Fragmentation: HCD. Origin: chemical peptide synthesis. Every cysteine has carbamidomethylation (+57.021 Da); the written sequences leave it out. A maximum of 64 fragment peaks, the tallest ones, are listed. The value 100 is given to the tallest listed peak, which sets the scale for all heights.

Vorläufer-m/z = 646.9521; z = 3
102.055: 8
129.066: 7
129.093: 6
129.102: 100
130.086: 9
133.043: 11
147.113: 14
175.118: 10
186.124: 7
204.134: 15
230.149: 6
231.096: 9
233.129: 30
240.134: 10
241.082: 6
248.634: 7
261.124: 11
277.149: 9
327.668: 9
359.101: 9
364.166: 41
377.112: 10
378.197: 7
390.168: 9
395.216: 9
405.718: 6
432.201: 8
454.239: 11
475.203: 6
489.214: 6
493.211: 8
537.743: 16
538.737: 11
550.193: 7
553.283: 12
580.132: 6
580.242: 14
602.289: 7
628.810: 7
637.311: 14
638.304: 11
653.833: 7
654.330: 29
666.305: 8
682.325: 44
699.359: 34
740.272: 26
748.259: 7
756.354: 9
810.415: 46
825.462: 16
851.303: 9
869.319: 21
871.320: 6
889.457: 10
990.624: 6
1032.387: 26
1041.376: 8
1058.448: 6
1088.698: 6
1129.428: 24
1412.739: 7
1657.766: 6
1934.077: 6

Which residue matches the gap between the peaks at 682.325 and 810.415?
Gap: 128.090 | Match: lysine (K) | Residue mass: 128.095

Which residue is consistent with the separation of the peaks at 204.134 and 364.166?
Difference 160.032, in line with cysteine (C) with carbamidomethylation (residue mass 160.031).

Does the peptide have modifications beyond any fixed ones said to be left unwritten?
Negative.

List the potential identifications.
RTHTGEKPYECSECGK
Conf.: 99%
Lower-ranked matches: n/a

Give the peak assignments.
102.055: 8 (imm(E))
129.066: 7 (unassigned)
129.093: 6 (unassigned)
129.102: 100 (y1-H2O)
130.086: 9 (y1-NH3)
133.043: 11 (imm(C(cam)))
147.113: 14 (y1)
175.118: 10 (unassigned)
186.124: 7 (y2-H2O)
204.134: 15 (y2)
230.149: 6 (unassigned)
231.096: 9 (unassigned)
233.129: 30 (int(PY-CO))
240.134: 10 (unassigned)
241.082: 6 (unassigned)
248.634: 7 (b4++)
261.124: 11 (int(PY))
277.149: 9 (b5++)
327.668: 9 (unassigned)
359.101: 9 (int(ECS-H2O))
364.166: 41 (y3)
377.112: 10 (int(ECS))
378.197: 7 (unassigned)
390.168: 9 (int(PYE))
395.216: 9 (b3)
405.718: 6 (b7++)
432.201: 8 (unassigned)
454.239: 11 (b8++)
475.203: 6 (y4-H2O)
489.214: 6 (unassigned)
493.211: 8 (y4)
537.743: 16 (unassigned)
538.737: 11 (unassigned)
550.193: 7 (unassigned)
553.283: 12 (b5)
580.132: 6 (unassigned)
580.242: 14 (y5)
602.289: 7 (unassigned)
628.810: 7 (unassigned)
637.311: 14 (unassigned)
638.304: 11 (unassigned)
653.833: 7 (unassigned)
654.330: 29 (a6)
666.305: 8 (unassigned)
682.325: 44 (b6)
699.359: 34 (unassigned)
740.272: 26 (y6)
748.259: 7 (unassigned)
756.354: 9 (unassigned)
810.415: 46 (b7)
825.462: 16 (unassigned)
851.303: 9 (y7-H2O)
869.319: 21 (y7)
871.320: 6 (unassigned)
889.457: 10 (b8-H2O)
990.624: 6 (unassigned)
1032.387: 26 (y8)
1041.376: 8 (unassigned)
1058.448: 6 (unassigned)
1088.698: 6 (unassigned)
1129.428: 24 (y9)
1412.739: 7 (unassigned)
1657.766: 6 (unassigned)
1934.077: 6 (unassigned)

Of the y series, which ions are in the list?
y1, y2, y3, y4, y5, y6, y7, y8 and y9.

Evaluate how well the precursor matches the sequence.
From the calculated m/z, 646.9526, an error of -0.8 ppm follows.

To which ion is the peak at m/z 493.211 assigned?
m/z 493.211 is due to y4, that is, the last 4 residues (ECGK), charge 1+.